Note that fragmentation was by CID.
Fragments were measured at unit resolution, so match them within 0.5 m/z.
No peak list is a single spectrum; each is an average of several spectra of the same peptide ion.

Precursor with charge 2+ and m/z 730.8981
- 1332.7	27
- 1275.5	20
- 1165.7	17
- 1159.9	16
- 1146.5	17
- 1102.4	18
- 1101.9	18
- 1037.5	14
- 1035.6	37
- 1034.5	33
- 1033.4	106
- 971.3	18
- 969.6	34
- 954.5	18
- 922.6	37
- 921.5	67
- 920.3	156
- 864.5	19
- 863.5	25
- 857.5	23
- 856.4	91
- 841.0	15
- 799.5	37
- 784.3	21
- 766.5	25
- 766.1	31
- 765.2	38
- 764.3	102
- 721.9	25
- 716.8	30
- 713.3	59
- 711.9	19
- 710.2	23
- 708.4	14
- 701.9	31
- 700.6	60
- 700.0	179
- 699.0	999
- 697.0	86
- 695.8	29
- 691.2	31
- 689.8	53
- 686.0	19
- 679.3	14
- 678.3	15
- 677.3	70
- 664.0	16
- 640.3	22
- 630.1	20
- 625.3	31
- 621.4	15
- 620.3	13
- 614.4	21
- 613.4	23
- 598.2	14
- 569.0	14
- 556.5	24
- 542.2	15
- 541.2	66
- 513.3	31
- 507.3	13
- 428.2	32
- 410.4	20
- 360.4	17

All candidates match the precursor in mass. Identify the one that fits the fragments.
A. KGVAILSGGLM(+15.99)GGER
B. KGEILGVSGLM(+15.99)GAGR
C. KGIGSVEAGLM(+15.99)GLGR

KGEILGVSGLM(+15.99)GAGR (B).

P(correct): 99%
Peak annotations: 677.3 -> y7, 764.3 -> y8, 920.3 -> y10, 1033.4 -> y11, 1332.7 -> y14, 428.2 -> b4, 541.2 -> b5, 784.3 -> b8, 513.3 -> a5, 721.9 -> precursor-H2O(2+), 542.2 -> b5 M+1, 678.3 -> y7 M+1, 765.2 -> y8 M+1, 1034.5 -> y11 M+1